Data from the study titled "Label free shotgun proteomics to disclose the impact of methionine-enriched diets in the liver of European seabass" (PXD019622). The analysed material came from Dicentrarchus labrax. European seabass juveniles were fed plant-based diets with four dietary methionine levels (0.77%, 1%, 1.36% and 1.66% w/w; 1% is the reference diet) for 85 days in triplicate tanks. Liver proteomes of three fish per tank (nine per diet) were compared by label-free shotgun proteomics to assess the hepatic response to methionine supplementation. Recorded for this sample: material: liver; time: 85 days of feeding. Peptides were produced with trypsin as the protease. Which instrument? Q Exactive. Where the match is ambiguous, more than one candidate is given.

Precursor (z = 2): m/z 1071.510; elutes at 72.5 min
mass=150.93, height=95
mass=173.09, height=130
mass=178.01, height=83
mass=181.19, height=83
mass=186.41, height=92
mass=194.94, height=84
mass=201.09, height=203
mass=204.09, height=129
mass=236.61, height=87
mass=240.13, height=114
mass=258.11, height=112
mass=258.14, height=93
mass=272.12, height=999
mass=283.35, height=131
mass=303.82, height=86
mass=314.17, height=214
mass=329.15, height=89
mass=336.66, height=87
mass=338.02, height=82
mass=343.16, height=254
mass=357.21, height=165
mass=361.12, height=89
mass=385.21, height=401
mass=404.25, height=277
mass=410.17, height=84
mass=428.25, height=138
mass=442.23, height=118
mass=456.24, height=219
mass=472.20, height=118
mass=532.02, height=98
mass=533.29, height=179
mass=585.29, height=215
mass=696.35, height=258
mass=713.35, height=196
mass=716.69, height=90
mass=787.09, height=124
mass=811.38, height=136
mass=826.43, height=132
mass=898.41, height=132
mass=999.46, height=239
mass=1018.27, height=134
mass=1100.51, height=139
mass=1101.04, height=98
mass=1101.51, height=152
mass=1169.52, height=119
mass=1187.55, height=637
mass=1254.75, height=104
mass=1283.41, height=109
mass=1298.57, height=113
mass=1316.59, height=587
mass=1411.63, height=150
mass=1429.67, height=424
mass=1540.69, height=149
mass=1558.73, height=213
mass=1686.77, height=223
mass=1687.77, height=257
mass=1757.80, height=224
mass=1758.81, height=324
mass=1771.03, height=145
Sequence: AAEIAEQLESTTSDYEKEK
Chance of being right: 0.99
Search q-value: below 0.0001
Species: Dicentrarchus labrax
Precursor neutral mass: 2141.005 Da
Stretches of unproven order: A1-E3, K17-K19
Identified fragments: 404.25 is y3 | 533.29 is y4 | 696.35 is y5 | 811.38 is y6 | 898.41 is y7 | 999.46 is y8 | 1100.51 is y9 | 1187.55 is y10 | 1316.59 is y11 | 1429.67 is y12 | 1686.77 is y14 | 1757.80 is y15 | 272.12 is b3 | 385.21 is b4 | 456.24 is b5 | 585.29 is b6 | 713.35 is b7 | 826.43 is b8 | 258.14 is y2-H2O | 1169.52 is y10-H2O | 1298.57 is y11-H2O | 1540.69 is y13-NH3 | 357.21 is a4 | 428.25 is a5 | 173.09 is int AE-CO | 201.09 is int AE | 258.11 is int EQ | 314.17 is int AEI | 329.15 is int AEQ | 442.23 is int IAEQ | 1101.51 is y9 13C | 1687.77 is y14 13C | 1758.81 is y15 13C